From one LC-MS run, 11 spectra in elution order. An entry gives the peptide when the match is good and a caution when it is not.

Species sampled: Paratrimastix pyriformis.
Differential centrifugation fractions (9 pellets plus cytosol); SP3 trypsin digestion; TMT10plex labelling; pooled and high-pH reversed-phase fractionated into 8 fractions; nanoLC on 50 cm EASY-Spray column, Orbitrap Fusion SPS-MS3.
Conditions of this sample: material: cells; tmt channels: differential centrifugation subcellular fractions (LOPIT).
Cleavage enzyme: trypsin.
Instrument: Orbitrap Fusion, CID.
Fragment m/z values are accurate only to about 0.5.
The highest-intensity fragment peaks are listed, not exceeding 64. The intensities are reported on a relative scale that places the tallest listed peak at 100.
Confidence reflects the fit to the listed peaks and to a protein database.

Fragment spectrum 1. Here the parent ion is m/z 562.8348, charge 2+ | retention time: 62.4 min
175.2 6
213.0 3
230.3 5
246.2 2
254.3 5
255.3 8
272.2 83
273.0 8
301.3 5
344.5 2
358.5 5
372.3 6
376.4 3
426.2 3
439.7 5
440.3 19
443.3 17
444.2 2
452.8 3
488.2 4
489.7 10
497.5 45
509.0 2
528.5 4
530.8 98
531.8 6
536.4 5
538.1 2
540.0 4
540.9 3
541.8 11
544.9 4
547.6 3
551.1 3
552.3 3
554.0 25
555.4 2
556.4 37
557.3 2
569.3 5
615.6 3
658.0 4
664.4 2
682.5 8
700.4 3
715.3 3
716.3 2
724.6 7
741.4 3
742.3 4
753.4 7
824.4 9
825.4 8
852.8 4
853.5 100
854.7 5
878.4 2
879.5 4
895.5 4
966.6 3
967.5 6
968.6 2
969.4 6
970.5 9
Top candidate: [+229.1629]-AAALPAEPR
Confidence: secure, 99%
Calculated mass: 1123.6552 Da | Backbone bonds with an ion: 7 of 8 | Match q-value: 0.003 | Termini: one end was not made by the enzyme | Residues whose order the peaks leave open: P5-A6
Fragment matches: 175.2 y1 | 272.2 y2 | 682.5 y6 | 753.4 y7 | 824.4 y8 | 301.3 b1 | 372.3 b2 | 443.3 b3 | 556.4 b4 | 724.6 b6 | 853.5 b7 | 254.3 y2-H2O | 255.3 y2-NH3 | 664.4 y6-H2O | 554.0 precursor-H2O^2+ | 444.2 b3 M+1 | 557.3 b4 M+1 | 854.7 b7 M+1

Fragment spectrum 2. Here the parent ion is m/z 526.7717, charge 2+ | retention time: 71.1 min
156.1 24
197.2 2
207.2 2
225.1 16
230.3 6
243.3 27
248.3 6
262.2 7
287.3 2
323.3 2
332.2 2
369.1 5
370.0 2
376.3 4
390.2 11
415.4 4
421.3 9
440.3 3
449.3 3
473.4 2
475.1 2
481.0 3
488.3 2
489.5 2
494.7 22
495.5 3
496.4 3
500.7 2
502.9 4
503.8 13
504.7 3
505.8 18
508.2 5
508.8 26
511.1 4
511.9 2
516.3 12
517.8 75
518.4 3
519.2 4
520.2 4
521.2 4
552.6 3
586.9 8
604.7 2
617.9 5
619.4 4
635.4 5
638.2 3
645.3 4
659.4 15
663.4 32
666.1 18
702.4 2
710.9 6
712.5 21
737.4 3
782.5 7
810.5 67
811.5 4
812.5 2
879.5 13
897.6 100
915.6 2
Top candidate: [+229.1629]-GQTFFSH
Confidence: secure, 99%
Calculated mass: 1051.5290 Da | Backbone bonds with an ion: 6 of 6 | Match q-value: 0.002 | Termini: one end was not made by the enzyme | Residues whose order the peaks leave open: none
Fragment matches: 156.1 y1 | 243.3 y2 | 390.2 y3 | 287.3 b1 | 415.4 b2 | 516.3 b3 | 663.4 b4 | 810.5 b5 | 897.6 b6 | 225.1 y2-H2O | 519.2 y4-H2O | 879.5 b6-H2O | 488.3 a3 | 635.4 a4 | 782.5 a5 | 517.8 precursor-H2O^2+ | 811.5 b5 M+1

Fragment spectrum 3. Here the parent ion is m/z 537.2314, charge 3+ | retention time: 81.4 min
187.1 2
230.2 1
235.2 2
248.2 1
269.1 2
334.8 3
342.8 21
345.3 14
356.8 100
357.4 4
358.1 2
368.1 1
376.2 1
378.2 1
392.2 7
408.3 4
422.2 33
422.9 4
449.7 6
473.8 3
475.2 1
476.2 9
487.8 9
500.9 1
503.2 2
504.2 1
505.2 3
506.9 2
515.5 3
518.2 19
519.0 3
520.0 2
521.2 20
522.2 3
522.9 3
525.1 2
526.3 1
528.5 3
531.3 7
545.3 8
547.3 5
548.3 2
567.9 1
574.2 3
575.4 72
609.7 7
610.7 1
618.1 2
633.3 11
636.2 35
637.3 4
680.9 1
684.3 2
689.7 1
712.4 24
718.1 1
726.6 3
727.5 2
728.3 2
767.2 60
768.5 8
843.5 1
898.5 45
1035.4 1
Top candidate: [+229.1629]-N[+0.9840]MVHMMDEC[+57.0215]GR
Confidence: secure, 99%
Calculated mass: 1608.6720 Da | Backbone bonds with an ion: 8 of 10 | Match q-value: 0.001 | Residues whose order the peaks leave open: C9-R11
Fragment matches: 392.2 y3 | 521.2 y4 | 636.2 y5 | 767.2 y6 | 898.5 y7 | 449.7 y7^2+ | 518.2 y8^2+ | 633.3 y10^2+ | 345.3 b1 | 476.2 b2 | 575.4 b3 | 712.4 b4 | 356.8 b4^2+ | 422.2 b5^2+ | 487.8 b6^2+ | 545.3 b7^2+ | 609.7 b8^2+ | 547.3 a3 | 531.3 precursor-H2O^3+ | 522.2 y4 M+1 | 637.3 y5 M+1

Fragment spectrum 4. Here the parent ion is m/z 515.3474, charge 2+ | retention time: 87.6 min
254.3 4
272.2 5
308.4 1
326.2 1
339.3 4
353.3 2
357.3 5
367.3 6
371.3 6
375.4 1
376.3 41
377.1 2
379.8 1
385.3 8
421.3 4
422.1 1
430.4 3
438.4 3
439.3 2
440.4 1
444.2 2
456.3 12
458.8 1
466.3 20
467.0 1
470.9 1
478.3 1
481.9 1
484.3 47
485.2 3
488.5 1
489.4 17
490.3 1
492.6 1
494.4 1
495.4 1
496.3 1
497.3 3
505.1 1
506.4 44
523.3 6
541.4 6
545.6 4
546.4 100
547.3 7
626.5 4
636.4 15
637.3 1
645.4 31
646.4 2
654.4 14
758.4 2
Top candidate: LGTLVGLK[+229.1629]
Confidence: secure, 99%
Calculated mass: 1028.6797 Da | Backbone bonds with an ion: 6 of 7 | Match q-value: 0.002 | Residues whose order the peaks leave open: L1-G2
Fragment matches: 376.3 y1 | 489.4 y2 | 546.4 y3 | 645.4 y4 | 430.4 y6^2+ | 272.2 b3 | 385.3 b4 | 484.3 b5 | 541.4 b6 | 654.4 b7 | 254.3 b3-H2O | 367.3 b4-H2O | 466.3 b5-H2O | 523.3 b6-H2O | 636.4 b7-H2O | 357.3 a4 | 456.3 a5 | 626.5 a7 | 506.4 precursor-H2O^2+ | 377.1 y1 M+1 | 485.2 b5 M+1 | 490.3 y2 M+1 | 547.3 y3 M+1 | 637.3 b7-H2O M+1 | 646.4 y4 M+1

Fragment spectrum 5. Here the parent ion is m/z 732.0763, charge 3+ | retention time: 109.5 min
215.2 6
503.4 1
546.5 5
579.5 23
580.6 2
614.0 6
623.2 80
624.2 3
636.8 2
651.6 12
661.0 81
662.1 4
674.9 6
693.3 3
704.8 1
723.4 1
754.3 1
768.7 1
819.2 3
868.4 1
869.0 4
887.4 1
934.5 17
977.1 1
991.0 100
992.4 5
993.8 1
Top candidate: [+229.1629]-AEK[+229.1629]PAANMHVEVMIPV
Confidence: probable, 85%
Calculated mass: 2193.2056 Da | Backbone bonds with an ion: 6 of 15 | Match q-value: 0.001 | Termini: one end was not made by the enzyme | Residues whose order the peaks leave open: A1-M8, H9-E11
Fragment matches: 215.2 y2 | 636.8 b8^2+ | 819.2 b11^2+ | 546.5 b11^3+ | 579.5 b12^3+ | 934.5 b13^2+ | 623.2 b13^3+ | 991.0 b14^2+ | 661.0 b14^3+ | 693.3 b15^3+

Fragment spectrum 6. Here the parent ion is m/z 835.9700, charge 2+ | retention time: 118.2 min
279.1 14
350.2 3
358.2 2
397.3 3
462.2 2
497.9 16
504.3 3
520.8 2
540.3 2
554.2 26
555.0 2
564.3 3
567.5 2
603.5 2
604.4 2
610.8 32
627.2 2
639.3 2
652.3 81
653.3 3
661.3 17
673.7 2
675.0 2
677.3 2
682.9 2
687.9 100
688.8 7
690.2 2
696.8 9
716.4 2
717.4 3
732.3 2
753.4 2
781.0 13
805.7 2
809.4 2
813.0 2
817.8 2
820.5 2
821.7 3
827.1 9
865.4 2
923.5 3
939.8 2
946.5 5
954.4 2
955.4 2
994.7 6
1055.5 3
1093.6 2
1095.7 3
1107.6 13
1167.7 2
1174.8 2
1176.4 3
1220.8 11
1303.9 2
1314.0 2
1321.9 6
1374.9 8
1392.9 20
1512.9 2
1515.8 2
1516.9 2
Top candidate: [+229.1629]-VTHGEGLAILTAPY
Confidence: secure, 99%
Calculated mass: 1669.9242 Da | Backbone bonds with an ion: 7 of 13 | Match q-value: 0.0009 | Termini: one end was not made by the enzyme | Residues whose order the peaks leave open: V1-H3, G4-L7, P13-Y14
Fragment matches: 279.1 y2 | 350.2 y3 | 564.3 y5 | 567.5 b3 | 923.5 b7 | 994.7 b8 | 497.9 b8^2+ | 1107.6 b9 | 554.2 b9^2+ | 1220.8 b10 | 610.8 b10^2+ | 1321.9 b11 | 661.3 b11^2+ | 1392.9 b12 | 696.8 b12^2+ | 1303.9 b11-H2O | 1374.9 b12-H2O | 687.9 b12-H2O^2+ | 827.1 precursor-H2O^2+

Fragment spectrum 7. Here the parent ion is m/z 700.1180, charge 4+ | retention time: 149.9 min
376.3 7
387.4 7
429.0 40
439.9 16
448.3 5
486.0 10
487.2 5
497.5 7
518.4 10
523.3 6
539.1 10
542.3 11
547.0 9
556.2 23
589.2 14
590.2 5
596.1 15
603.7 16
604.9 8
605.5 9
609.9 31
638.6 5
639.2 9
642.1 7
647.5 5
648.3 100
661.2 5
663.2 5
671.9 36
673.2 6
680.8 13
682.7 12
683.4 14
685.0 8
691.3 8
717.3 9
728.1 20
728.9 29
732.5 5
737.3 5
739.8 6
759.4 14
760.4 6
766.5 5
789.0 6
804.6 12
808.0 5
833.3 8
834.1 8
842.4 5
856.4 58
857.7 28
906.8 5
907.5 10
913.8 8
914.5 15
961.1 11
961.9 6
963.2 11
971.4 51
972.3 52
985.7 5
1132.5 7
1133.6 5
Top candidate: unidentified

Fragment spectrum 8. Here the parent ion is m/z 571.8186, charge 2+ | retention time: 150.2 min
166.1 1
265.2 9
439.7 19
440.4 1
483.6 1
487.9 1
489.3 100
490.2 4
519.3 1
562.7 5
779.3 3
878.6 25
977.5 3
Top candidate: [+229.1629]-SVESFVVF
Confidence: probable, 90%
Calculated mass: 1141.6222 Da | Backbone bonds with an ion: 3 of 7 | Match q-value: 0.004 | Termini: one end was not made by the enzyme | Residues whose order the peaks leave open: S1-F5
Fragment matches: 166.1 y1 | 265.2 y2 | 779.3 b5 | 878.6 b6 | 977.5 b7 | 562.7 precursor-H2O^2+

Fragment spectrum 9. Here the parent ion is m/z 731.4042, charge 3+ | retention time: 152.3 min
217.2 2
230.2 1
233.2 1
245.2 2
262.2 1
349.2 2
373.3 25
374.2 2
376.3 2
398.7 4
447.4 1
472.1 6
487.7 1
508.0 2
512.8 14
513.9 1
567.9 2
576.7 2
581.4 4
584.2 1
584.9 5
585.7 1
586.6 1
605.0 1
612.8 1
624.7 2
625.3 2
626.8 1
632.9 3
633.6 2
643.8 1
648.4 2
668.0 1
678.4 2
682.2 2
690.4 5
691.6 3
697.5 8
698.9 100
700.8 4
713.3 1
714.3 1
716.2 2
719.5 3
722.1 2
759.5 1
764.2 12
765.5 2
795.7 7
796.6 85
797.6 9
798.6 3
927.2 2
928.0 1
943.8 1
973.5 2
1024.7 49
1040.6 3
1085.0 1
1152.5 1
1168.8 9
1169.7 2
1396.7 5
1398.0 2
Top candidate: [+229.1629]-LQLLVPFQPYPQ[+0.9840]EAYR
Confidence: probable, 85%
Calculated mass: 2191.1880 Da | Backbone bonds with an ion: 5 of 15 | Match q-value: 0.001 | Residues whose order the peaks leave open: L1-L4, P6-F7, P9-Y10, P11-R16
Fragment matches: 764.2 y6 | 1024.7 y8 | 512.8 y8^2+ | 1396.7 y11 | 698.9 y11^2+ | 697.5 b4 | 796.6 b5 | 1040.6 b7 | 1168.8 b8 | 584.9 b8^2+ | 567.9 y9-H2O^2+ | 797.6 b5 M+1 | 1169.7 b8 M+1

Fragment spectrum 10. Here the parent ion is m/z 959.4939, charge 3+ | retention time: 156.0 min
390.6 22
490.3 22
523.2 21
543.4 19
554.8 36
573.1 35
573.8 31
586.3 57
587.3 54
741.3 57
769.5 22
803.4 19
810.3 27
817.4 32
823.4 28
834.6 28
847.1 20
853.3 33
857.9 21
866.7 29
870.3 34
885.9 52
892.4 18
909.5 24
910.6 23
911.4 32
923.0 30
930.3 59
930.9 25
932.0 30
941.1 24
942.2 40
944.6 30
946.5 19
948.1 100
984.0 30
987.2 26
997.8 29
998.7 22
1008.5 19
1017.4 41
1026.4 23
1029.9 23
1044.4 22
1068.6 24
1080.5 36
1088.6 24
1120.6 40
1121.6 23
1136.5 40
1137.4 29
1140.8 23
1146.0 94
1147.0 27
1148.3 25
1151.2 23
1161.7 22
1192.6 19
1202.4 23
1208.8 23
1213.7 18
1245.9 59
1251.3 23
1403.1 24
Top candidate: [+229.1629]-TFGAPEETVQLDLTGAFQ[+0.9840]PAPGPFR
Confidence: probable, 90%
Calculated mass: 2875.4595 Da | Backbone bonds with an ion: 6 of 24 | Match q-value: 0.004 | Residues whose order the peaks leave open: T1-A4, P5-T14, G15-A16, P19-A20, P21-R25
Fragment matches: 573.1 y5 | 741.3 y7 | 870.3 y8 | 1017.4 y9 | 1136.5 y21^2+ | 866.7 b14^2+ | 930.3 b16^2+ | 1068.6 b18^2+ | 853.3 y8-NH3 | 1044.4 b8-H2O | 885.9 b15-H2O^2+

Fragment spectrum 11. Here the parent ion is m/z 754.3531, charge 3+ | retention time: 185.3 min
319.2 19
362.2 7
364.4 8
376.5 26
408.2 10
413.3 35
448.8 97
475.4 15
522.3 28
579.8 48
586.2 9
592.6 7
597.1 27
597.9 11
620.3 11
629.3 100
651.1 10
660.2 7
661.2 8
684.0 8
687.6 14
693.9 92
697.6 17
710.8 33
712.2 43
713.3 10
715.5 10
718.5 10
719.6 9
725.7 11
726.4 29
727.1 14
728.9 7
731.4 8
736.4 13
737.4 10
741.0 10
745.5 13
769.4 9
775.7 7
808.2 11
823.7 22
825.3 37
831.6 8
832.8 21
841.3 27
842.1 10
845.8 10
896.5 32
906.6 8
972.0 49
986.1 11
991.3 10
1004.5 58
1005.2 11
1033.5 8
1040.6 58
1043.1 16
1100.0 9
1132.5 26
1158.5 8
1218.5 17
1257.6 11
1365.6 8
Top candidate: [+229.1629]-NGPVEVAFDVYEDFMHY
Confidence: secure, 99%
Calculated mass: 2260.0350 Da | Backbone bonds with an ion: 12 of 16 | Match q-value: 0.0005 | Termini: one end was not made by the enzyme | Residues whose order the peaks leave open: N1-E5
Fragment matches: 319.2 y2 | 597.1 y4 | 712.2 y5 | 841.3 y6 | 1004.5 y7 | 1218.5 y9 | 1365.6 y10 | 718.5 y11^2+ | 726.4 b5 | 825.3 b6 | 413.3 b6^2+ | 896.5 b7 | 448.8 b7^2+ | 522.3 b8^2+ | 1158.5 b9 | 579.8 b9^2+ | 1257.6 b10 | 629.3 b10^2+ | 710.8 b11^2+ | 775.7 b12^2+ | 906.6 b14^2+ | 972.0 b15^2+ | 1040.6 b16^2+ | 620.3 b10-H2O^2+ | 832.8 y13^2+ or b13^2+ | 713.3 y5 M+1 | 842.1 y6 M+1